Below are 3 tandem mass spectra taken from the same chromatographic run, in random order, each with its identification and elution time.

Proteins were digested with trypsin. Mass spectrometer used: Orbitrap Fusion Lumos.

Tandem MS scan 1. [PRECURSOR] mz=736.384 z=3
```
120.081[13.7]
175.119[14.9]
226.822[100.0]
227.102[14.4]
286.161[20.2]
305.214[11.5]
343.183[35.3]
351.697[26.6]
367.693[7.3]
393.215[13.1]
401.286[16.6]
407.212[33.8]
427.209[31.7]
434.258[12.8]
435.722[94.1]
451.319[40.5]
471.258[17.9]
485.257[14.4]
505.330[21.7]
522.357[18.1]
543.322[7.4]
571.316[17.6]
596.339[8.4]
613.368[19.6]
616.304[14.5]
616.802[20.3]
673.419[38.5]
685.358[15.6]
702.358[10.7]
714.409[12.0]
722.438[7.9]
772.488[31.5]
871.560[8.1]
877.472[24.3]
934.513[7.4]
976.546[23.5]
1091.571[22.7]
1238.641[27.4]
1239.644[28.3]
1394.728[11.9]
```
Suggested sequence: (tmtpro)-T(fo)HNQGVFDVYTPDILR - 90%
Assignments:
435.722  b5^2+
343.183  b3^2+
407.212  b4^2+
427.209  b5-NH3^2+
1239.644  y10 M+1
1238.641  y10
877.472  y7
976.546  y8
1091.571  y9
616.802  b8^2+ M+1
286.161  b2^2+
613.368  y5
571.316  b2
401.286  y3
685.358  b3
175.119  y1
616.304  b8^2+
485.257  b6^2+
120.081  imm(F)
434.258  b1
714.409  y6
1394.728  y12
305.214  cleaved tag
596.339  y5-NH3
543.322  a2
RT: 77.1 min

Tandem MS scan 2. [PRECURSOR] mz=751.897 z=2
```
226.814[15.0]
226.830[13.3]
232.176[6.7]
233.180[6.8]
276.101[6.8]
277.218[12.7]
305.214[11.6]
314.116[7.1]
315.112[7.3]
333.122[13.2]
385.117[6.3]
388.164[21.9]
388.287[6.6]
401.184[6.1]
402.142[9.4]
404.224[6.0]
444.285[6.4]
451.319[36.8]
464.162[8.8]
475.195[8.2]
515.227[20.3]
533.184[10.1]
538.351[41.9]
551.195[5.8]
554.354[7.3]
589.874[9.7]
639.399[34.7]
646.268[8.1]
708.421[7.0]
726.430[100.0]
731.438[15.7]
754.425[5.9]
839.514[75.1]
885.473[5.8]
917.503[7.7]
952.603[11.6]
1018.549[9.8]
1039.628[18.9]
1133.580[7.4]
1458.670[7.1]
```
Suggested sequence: SGMGMSIISTSK(tmtpro) - 99%
Assignments:
726.430  y4
839.514  y5
538.351  y2
451.319  y1
639.399  y3
1039.628  y7
333.122  b4
952.603  y6
305.214  cleaved tag
533.184  b6-H2O
464.162  b5
646.268  b7-H2O
315.112  b4-H2O
708.421  y4-H2O
276.101  b3
551.195  b6
RT: 62.2 min

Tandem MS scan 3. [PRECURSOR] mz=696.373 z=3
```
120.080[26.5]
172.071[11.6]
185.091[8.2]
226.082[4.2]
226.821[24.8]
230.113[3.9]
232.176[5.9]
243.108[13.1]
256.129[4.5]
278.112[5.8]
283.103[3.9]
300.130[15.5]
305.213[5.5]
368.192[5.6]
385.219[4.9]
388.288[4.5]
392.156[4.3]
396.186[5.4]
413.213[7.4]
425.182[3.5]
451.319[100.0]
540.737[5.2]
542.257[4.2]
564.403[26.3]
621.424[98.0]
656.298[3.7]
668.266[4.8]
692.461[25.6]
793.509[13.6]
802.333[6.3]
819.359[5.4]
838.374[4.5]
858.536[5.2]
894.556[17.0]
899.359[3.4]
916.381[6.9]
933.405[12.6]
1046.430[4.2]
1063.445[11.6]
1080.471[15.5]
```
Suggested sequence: NGAGIENYNFITTAGLK(tmtpro) - 99%
Assignments:
451.319  y1
621.424  y3
120.080  imm(F)
564.403  y2
692.461  y4
894.556  y6
1080.471  b10
300.130  b4
793.509  y5
243.108  b3
933.405  b9
1063.445  b10-NH3
172.071  b2
413.213  b5
916.381  b9-NH3
802.333  b8-NH3
278.112  internal-NY
305.213  cleaved tag
819.359  b8
396.186  b5-NH3
385.219  a5
392.156  internal-NYN
226.082  b3-NH3
542.257  b6
283.103  b4-NH3
230.113  internal-TAG
656.298  b7
425.182  internal-YNF
RT: 77.7 min